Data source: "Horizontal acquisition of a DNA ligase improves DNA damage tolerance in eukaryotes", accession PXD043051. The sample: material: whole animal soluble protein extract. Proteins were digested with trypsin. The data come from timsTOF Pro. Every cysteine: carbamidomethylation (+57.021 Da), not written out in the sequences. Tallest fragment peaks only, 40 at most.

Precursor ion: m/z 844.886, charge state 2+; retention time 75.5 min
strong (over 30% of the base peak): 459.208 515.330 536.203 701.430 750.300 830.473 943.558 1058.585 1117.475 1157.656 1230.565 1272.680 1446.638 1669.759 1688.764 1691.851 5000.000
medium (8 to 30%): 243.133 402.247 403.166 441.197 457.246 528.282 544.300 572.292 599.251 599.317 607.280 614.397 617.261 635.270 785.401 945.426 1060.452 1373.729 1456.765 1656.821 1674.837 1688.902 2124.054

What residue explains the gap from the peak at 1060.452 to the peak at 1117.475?
The gap equals 57.023 and corresponds to glycine (G), which has a residue mass of 57.021.

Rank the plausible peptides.
LETDIGDCWAAFYK
Match confidence: confident, 99%
Next best: none

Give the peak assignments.
457.25 [y3], 528.28 [y4], 599.32 [y5], 785.40 [y6], 945.43 [y7], 1060.45 [y8], 1117.48 [y9], 1230.57 [y10], 1446.64 [y12], 243.13 [b2], 459.21 [b4], 572.29 [b5], 441.20 [b4-H2O], 544.30 [a5], 1688.76 [p]

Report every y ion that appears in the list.
y3, y4, y5, y6, y7, y8, y9, y10 and y12.

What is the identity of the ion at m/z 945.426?
At m/z 945.426 the ion is y7, which denotes the last 7 residues (CWAAFYK), charge 1+.